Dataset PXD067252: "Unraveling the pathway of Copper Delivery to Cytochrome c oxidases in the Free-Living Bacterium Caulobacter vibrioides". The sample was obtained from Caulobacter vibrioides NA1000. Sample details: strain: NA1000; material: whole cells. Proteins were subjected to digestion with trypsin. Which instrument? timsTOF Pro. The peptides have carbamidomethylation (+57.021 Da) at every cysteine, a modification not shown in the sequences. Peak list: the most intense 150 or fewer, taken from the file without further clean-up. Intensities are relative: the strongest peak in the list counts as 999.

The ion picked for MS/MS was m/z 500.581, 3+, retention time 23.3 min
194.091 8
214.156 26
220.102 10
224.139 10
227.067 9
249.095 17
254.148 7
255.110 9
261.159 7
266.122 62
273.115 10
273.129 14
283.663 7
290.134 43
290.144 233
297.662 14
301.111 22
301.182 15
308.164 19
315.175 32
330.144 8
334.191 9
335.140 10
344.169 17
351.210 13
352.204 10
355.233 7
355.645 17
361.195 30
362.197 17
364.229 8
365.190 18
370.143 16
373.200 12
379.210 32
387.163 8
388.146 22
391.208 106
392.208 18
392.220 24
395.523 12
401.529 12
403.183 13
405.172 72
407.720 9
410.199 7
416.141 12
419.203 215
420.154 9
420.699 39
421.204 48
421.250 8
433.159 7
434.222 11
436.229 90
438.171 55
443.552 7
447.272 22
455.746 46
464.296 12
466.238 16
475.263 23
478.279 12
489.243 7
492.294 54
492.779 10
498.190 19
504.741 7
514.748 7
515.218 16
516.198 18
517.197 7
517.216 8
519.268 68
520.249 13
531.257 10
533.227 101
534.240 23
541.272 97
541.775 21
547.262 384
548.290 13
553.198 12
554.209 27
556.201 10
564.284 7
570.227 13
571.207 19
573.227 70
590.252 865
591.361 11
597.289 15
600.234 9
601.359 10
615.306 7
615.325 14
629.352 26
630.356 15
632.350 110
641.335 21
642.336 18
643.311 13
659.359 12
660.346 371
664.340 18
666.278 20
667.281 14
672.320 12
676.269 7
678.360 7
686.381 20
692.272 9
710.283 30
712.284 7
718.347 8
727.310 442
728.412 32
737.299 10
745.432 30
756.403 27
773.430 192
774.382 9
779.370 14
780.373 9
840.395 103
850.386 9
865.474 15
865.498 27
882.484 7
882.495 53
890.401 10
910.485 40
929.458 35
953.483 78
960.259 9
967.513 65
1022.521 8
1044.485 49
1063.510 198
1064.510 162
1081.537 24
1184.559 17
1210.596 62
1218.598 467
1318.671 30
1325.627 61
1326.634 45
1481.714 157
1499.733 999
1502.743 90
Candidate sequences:
- (pyro)-QAVHQILHGQDDR (0.99)
Modified residues: cyclisation to pyroglutamate on the N-terminus
Chemical formula: C63H98N22O21
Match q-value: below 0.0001
From protein: Phospho-2-dehydro-3-deoxyheptonate aldolase (CCNA_01463, A0A0H3C6M7)
Taxon: Caulobacter vibrioides
Precursor neutral mass: 1498.721 Da
Residues the ladder does not order: Q1-V3
Annotation:
290.144 → y2
405.172 → y3
533.227 → y4
590.252 → y5
727.310 → y6
840.395 → y7
420.699 → y7++
953.483 → y8
1081.537 → y9
541.272 → y9++
1218.598 → y10
419.203 → b4
547.262 → b5
660.346 → b6
773.430 → b7
910.485 → b8
455.746 → b8++
967.513 → b9
548.290 → b10++
1210.596 → b11
1325.627 → b12
273.115 → y2-NH3
387.163 → y3-H2O
388.146 → y3-NH3
515.218 → y4-H2O
516.198 → y4-NH3
573.227 → y5-NH3
710.283 → y6-NH3
355.645 → y6-NH3++
643.311 → b6-NH3
756.403 → b7-NH3
597.289 → b11-NH3++
254.148 → a3
391.208 → a4
519.268 → a5
632.350 → a6
745.432 → a7
882.495 → a8
1499.733 → precursor
266.122 → internal-HQ
301.111 → internal-GQD
355.233 → internal-QIL
365.190 → internal-VHQ
379.210 → internal-HQI
416.141 → internal-GQDD
436.229 → internal-AVHQ
438.171 → internal-HGQD
478.279 → internal-VHQI
492.294 → internal-HQIL
392.208 → a4 isotope
517.197 → y4-NH3 isotope
541.775 → y9++ isotope
1326.634 → b12 isotope